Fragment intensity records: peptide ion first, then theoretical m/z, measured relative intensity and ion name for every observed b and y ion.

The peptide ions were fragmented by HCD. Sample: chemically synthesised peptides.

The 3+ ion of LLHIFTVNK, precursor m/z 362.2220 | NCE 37
(147.113, 0.280) (y1)
(227.175, 0.010) (b2)
(261.156, 0.840) (y2)
(360.224, 0.180) (y3)
(364.234, 1.000) (b3)
(429.745, 0.040) (y7^2)
(461.272, 0.150) (y4)
(477.318, 0.040) (b4)
(608.340, 0.100) (y5)
(624.387, 0.010) (b5)
(721.424, 0.060) (y6)

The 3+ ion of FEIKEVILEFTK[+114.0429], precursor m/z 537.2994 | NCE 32
(255.140, 0.070) (y3^2)
(261.156, 0.970) (y1)
(277.118, 0.390) (b2)
(362.203, 1.000) (y2)
(373.708, 0.070) (b6^2)
(376.203, 0.030) (y5^2)
(390.202, 0.120) (b3)
(430.250, 0.050) (b7^2)
(486.792, 0.030) (b8^2)
(509.272, 0.460) (y3)
(518.297, 0.060) (b4)
(551.313, 0.020) (b9^2)
(638.314, 0.150) (y4)
(647.340, 0.230) (b5)
(667.390, 0.020) (y10^2)
(746.408, 0.930) (b6)
(751.398, 0.190) (y5)
(859.492, 0.900) (b7)
(864.483, 0.020) (y6)
(972.576, 0.210) (b8)
(1101.619, 0.170) (b9)

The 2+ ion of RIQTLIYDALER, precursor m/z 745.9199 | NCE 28
(175.119, 0.320) (y1)
(270.192, 0.020) (b2)
(304.162, 0.010) (y2)
(363.237, 0.010) (b6^2)
(398.251, 0.020) (b3)
(444.769, 0.010) (b7^2)
(488.283, 1.000) (y4)
(502.282, 0.030) (b8^2)
(537.801, 0.040) (b9^2)
(603.310, 0.020) (y5)
(612.383, 0.030) (b5)
(725.467, 0.070) (b6)
(766.373, 0.030) (y6)
(879.457, 0.030) (y7)
(888.530, 0.030) (b7)
(992.541, 0.020) (y8)
(1003.557, 0.690) (b8)
(1074.594, 0.070) (b9)
(1093.589, 0.020) (y9)
(1187.678, 0.060) (b10)
(1221.647, 0.020) (y10)
(1316.721, 0.190) (b11)
(1334.731, 0.070) (y11)

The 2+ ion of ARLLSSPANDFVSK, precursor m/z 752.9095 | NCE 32
(147.113, 0.190) (y1)
(228.146, 0.050) (b2)
(234.145, 0.810) (y2)
(333.213, 0.190) (y3)
(341.230, 0.040) (b3)
(454.314, 0.100) (b4)
(455.759, 0.040) (b9^2)
(480.282, 0.180) (y4)
(513.272, 0.350) (b10^2)
(541.346, 0.070) (b5)
(586.807, 0.080) (b11^2)
(595.309, 0.050) (y5)
(628.378, 0.280) (b6)
(709.352, 0.040) (y6)
(796.468, 0.180) (b8)
(877.441, 0.060) (y8)
(910.510, 0.100) (b9)
(964.473, 0.050) (y9)
(1025.537, 1.000) (b10)
(1051.505, 0.050) (y10)
(1172.606, 0.460) (b11)
(1271.674, 0.350) (b12)
(1358.706, 0.100) (b13)

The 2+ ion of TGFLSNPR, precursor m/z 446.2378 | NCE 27
(159.076, 0.210) (b2)
(175.119, 0.020) (y1)
(272.172, 0.100) (y2)
(293.669, 0.020) (y5^2)
(306.145, 0.330) (b3)
(367.203, 0.070) (y6^2)
(386.215, 0.100) (y3)
(419.229, 0.020) (b4)
(473.247, 1.000) (y4)
(586.331, 0.880) (y5)
(733.399, 0.330) (y6)
(790.421, 0.210) (y7)

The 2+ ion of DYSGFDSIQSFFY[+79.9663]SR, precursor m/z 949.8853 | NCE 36
(175.119, 0.240) (y1)
(262.151, 0.160) (y2)
(279.098, 0.290) (b2)
(366.130, 0.070) (b3)
(423.151, 0.050) (b4)
(505.181, 0.260) (y3)
(570.219, 0.050) (b5)
(652.249, 0.410) (y4)
(799.317, 0.380) (y5)
(886.349, 1.000) (y6)
(1014.408, 0.060) (y7)
(1127.492, 0.230) (y8)
(1214.524, 0.480) (y9)
(1329.551, 0.260) (y10)
(1533.641, 0.070) (y12)

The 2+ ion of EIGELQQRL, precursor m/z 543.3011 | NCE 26
(132.102, 0.020) (y1)
(243.134, 0.150) (b2)
(288.203, 0.120) (y2)
(300.155, 0.100) (b3)
(329.206, 0.080) (y5^2)
(393.727, 0.010) (y6^2)
(416.262, 0.290) (y3)
(422.238, 0.040) (y7^2)
(429.198, 0.030) (b4)
(477.754, 0.030) (b8^2)
(478.780, 0.050) (y8^2)
(542.282, 0.020) (b5)
(544.320, 0.520) (y4)
(657.404, 0.570) (y5)
(786.447, 0.080) (y6)
(843.468, 1.000) (y7)

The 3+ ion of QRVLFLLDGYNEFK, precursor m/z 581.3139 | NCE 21
(147.113, 0.030) (y1)
(294.181, 0.040) (y2)
(322.698, 0.080) (b5^2)
(350.669, 0.010) (y5^2)
(379.240, 0.320) (b6^2)
(384.235, 0.010) (b3)
(423.224, 0.010) (y3)
(435.782, 0.250) (b7^2)
(436.693, 0.100) (y7^2)
(493.235, 0.160) (y8^2)
(493.295, 0.130) (b8^2)
(497.319, 0.100) (b4)
(521.806, 0.040) (b9^2)
(537.267, 0.100) (y4)
(549.777, 0.050) (y9^2)
(644.388, 0.430) (b5)
(700.330, 0.110) (y5)
(724.880, 0.030) (b12^2)
(757.352, 0.340) (y6)
(757.472, 0.750) (b6)
(870.556, 0.080) (b7)
(872.378, 1.000) (y7)
(985.463, 0.260) (y8)
(1042.604, 0.020) (b9)
(1098.547, 0.020) (y9)

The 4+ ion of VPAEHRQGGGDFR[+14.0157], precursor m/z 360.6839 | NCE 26
(189.135, 0.040) (y1)
(336.203, 0.590) (y2)
(348.509, 0.040) (y9^3)
(391.523, 0.010) (y10^3)
(415.202, 0.120) (y11^3)
(447.553, 1.000) (y12^3)
(451.230, 0.020) (y3)
(453.731, 0.050) (y8^2)
(508.251, 0.010) (y4)
(522.260, 0.300) (y9^2)
(565.273, 0.010) (y5)
(586.781, 0.400) (y10^2)
(622.294, 0.720) (y6)
(750.353, 0.020) (y7)

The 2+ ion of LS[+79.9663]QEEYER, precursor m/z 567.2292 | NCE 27
(175.119, 0.310) (y1)
(281.090, 0.210) (b2)
(304.162, 0.200) (y2)
(427.188, 0.070) (y6^2)
(596.267, 0.890) (y4)
(725.310, 1.000) (y5)
(853.369, 0.480) (y6)
(1020.367, 0.240) (y7)

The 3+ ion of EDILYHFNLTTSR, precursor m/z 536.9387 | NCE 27
(175.119, 0.030) (y1)
(182.103, 0.010) (y3^2)
(232.627, 0.030) (y4^2)
(245.077, 0.170) (b2)
(262.151, 0.050) (y2)
(358.161, 0.050) (b3)
(363.199, 0.300) (y3)
(464.246, 0.480) (y4)
(471.245, 0.010) (b4)
(488.254, 0.600) (y8^2)
(569.786, 1.000) (y9^2)
(577.330, 0.130) (y5)
(626.328, 0.900) (y10^2)
(682.870, 0.330) (y11^2)
(691.373, 0.170) (y6)
(740.383, 0.090) (y12^2)
(838.442, 0.350) (y7)
(975.501, 0.050) (y8)
(1138.564, 0.010) (y9)

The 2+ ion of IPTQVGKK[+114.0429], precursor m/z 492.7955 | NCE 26
(211.144, 0.060) (b2)
(261.156, 0.050) (y1)
(312.192, 0.020) (b3)
(387.727, 0.030) (y6^2)
(389.251, 0.010) (y2)
(436.253, 1.000) (y7^2)
(440.250, 0.030) (b4)
(446.272, 0.110) (y3)
(539.319, 0.030) (b5)
(545.341, 0.120) (y4)
(673.399, 0.080) (y5)
(724.435, 0.020) (b7)
(774.447, 0.230) (y6)
(871.500, 0.130) (y7)